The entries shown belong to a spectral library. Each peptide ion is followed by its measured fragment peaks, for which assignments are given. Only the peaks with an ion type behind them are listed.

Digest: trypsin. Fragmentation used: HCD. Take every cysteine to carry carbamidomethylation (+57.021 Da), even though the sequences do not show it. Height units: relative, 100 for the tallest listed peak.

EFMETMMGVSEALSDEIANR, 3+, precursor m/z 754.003
- 175.119,10 = y1
- 199.071,7 = internal SE-H2O
- 217.082,16 = internal SE
- 249.123,16 = a2
- 261.091,8 = internal ME
- 272.135,5 = y2-NH3
- 277.118,12 = b2
- 289.162,10 = y2
- 332.107,6 = internal SDE
- 343.172,4 = y3-NH3
- 344.128,9 = internal MET-H2O
- 360.199,25 = y3
- 362.138,6 = internal MET
- 390.147,10 = b3-H2O
- 408.159,5 = b3
- 473.283,24 = y4
- 519.190,4 = b4-H2O
- 602.328,29 = y5
- 620.236,9 = b5-H2O
- 717.347,36 = y6
- 751.276,10 = b6-H2O
- 769.288,8 = b6
- 786.374,7 = y7-H2O
- 804.384,100 = y7
- 917.469,46 = y8
- 939.337,6 = b8-H2O
- 957.350,10 = b8
- 988.505,28 = y9
- 1056.427,5 = b9
- 1117.549,9 = y10
- 1204.585,20 = y11
ID confidence: confident, 99%

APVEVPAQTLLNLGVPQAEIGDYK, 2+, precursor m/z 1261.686
- 169.097,9 = b2
- 169.133,5 = internal PV-CO
- 197.129,5 = internal PV
- 268.166,10 = b3
- 297.156,13 = internal PAQ
- 310.176,12 = y2
- 326.170,19 = internal PVE
- 369.213,4 = a4
- 379.199,4 = b4-H2O
- 397.207,53 = b4
- 425.242,19 = internal PVEV
- 426.200,9 = internal PQAE
- 468.284,24 = a5
- 482.226,10 = y4
- 496.277,32 = b5
- 511.287,8 = internal PAQTL
- 595.313,11 = y5
- 795.394,10 = y7
- 1002.481,5 = y9-H2O
- 1020.499,100 = y9
- 1176.594,30 = y11
- 1289.681,10 = y12
- 1403.743,17 = y13
- 1516.800,12 = y14
- 1730.915,5 = y16
- 2027.093,28 = y19
- 2028.079,44 = y19 isotope
ID confidence: fairly confident, 90%

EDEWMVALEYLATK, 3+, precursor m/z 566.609
- 147.112,30 = y1
- 157.133,29 = internal AL-CO
- 159.092,61 = imm. W
- 185.128,26 = internal AL
- 215.139,15 = internal LE-CO
- 227.065,8 = b2-H2O
- 243.134,14 = internal LE
- 245.077,13 = b2
- 248.161,53 = y2
- 293.115,12 = internal EY
- 316.130,11 = internal EW
- 319.198,70 = y3
- 356.109,9 = b3-H2O
- 374.122,25 = b3
- 406.198,32 = internal LEY
- 431.158,13 = internal DEW
- 432.282,38 = y4
- 477.232,10 = internal ALEY
- 519.283,11 = internal LEYL
- 542.186,67 = b4-H2O
- 560.201,24 = b4
- 595.346,80 = y5
- 673.232,13 = b5-H2O
- 691.244,43 = b5
- 706.374,25 = y6-H2O
- 724.390,100 = y6
- 772.302,11 = b6-H2O
- 790.307,13 = b6
- 837.471,53 = y7
- 908.512,57 = y8
ID confidence: confident, 99%

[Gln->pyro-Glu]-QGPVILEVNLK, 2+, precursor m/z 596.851
- 147.113,11 = y1
- 260.197,7 = y2
- 266.114,34 = b3
- 337.187,100 = a4
- 343.162,6 = internal EVN
- 357.214,6 = y3-NH3
- 365.182,37 = b4
- 374.241,15 = y3
- 450.273,6 = a5
- 456.246,8 = internal LEVN
- 473.308,14 = y4
- 478.267,9 = b5
- 602.351,23 = y5
- 715.435,57 = y6
- 828.518,21 = y7
ID confidence: confident, 99%